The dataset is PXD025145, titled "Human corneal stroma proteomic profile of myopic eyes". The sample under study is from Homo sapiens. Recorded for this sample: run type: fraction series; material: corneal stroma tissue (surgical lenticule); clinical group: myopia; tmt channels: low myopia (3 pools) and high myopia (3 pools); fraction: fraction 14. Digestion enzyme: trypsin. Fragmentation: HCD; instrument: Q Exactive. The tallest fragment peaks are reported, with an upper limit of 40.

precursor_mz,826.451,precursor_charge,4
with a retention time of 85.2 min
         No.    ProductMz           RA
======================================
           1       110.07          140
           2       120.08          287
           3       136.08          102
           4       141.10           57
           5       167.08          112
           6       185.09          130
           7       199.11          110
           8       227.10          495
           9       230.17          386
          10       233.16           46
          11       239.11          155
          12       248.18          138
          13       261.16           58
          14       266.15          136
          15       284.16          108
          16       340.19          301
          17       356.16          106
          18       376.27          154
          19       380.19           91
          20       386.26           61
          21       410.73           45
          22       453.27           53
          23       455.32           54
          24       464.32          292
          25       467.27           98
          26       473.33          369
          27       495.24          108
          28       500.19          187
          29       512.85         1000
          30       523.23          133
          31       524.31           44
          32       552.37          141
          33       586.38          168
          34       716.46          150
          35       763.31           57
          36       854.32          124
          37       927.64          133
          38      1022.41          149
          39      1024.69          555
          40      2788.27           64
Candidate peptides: {"THTC(+57.02)PPC(+57.02)PAPELLGGPSVFLFPPK(+229.16)PK(+229.16)": "90%"}
Molecular formula: C148[13C]8H242N34[15N]2O38S2
Monoisotopic mass: 3301.7761 Da
Cleavages seen: 10 of 25
Observed mass: 3301.775 Da
Identified fragments:
376.27 → y1
473.33 → y2
927.64 → y4
464.32 → y4(2+)
1024.69 → y5
512.85 → y5(2+)
586.38 → y6(2+)
716.46 → y8(2+)
239.11 → b2
500.19 → b4
854.32 → b7
1022.41 → b9
455.32 → y2-18
167.08 → internal PS-18
185.09 → internal PS
199.11 → internal PE-28
227.10 → internal PE
233.16 → internal FL-28
261.16 → internal FL
266.15 → internal PAP
284.16 → internal PSV
340.19 → internal PEL
453.27 → internal PELL
523.23 → internal PPC(+57.02)PA
552.37 → internal PPK(+229.16)
110.07 → Imm-H
120.08 → Imm-F
230.17 → intact tag